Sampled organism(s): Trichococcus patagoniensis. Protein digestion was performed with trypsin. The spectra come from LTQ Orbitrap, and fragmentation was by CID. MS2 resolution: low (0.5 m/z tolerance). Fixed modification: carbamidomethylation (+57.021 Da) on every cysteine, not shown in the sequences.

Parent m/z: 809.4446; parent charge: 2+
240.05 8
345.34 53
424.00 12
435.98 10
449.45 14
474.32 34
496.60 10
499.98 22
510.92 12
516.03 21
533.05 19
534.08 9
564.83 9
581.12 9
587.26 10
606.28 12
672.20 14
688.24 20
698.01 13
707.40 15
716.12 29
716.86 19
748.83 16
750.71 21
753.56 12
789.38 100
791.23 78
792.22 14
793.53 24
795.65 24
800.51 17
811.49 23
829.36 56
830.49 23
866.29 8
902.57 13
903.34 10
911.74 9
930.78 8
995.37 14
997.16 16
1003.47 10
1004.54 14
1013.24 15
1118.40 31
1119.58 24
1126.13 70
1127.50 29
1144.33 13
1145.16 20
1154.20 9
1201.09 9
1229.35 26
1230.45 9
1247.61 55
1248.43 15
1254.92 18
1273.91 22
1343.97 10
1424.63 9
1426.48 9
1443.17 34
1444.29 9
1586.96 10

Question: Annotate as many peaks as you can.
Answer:
m/z 345.34: y3
m/z 474.32: y4
m/z 587.26: y5
m/z 688.24: y6
m/z 789.38: y7
m/z 902.57: y8
m/z 1003.47: y9
m/z 1118.40: y10
m/z 1247.61: y11
m/z 499.98: b5
m/z 829.36: b8
m/z 240.05: b3-H2O
m/z 811.49: b8-H2O
m/z 800.51: precursor-H2O(2+)
m/z 830.49: b8 M+1
m/z 1119.58: y10 M+1
m/z 1248.43: y11 M+1

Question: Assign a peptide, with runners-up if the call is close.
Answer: {"VSALEDTITTIEAVR": "99%"}